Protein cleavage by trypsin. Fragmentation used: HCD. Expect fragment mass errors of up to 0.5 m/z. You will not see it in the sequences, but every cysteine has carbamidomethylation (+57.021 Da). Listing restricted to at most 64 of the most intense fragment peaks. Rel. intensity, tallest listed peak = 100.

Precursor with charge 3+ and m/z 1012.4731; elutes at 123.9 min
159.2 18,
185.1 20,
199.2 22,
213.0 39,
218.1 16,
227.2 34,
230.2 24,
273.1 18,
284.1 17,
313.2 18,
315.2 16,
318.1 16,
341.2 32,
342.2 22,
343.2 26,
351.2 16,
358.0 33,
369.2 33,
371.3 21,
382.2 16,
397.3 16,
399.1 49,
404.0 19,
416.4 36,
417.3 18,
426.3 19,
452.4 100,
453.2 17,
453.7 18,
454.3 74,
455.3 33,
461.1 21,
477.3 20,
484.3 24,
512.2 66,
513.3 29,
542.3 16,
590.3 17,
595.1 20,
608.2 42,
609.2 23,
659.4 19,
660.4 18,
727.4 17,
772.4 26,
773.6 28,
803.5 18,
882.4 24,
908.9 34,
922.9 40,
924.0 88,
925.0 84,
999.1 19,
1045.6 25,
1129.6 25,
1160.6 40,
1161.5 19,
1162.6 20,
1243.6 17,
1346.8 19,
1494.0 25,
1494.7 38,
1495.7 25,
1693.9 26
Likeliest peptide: DPEGLFLQDNIVAEFSVDENGHMSATAK selected as M+1 (confidence 65%) / DPEGLFLQDN(+0.98)IVAEFSVDENGHMSATAK (confidence 5%)
Measured neutral mass: 3034.397 Da (M+1 peak)
Fragment annotation (best match): 218.1: y2; 477.3: y5; 608.2: y6; 1045.6: y10; 1160.6: y11; 1346.8: y13; 1693.9: y16; 213.0: b2; 399.1: b4; 512.2: b5; 659.4: b6; 772.4: b7; 1129.6: b10; 590.3: y6-18; 727.4: y7-18; 882.4: b8-18; 185.1: a2; 371.3: a4; 484.3: a5; 513.3: b5 iso1; 1161.5: y11 iso1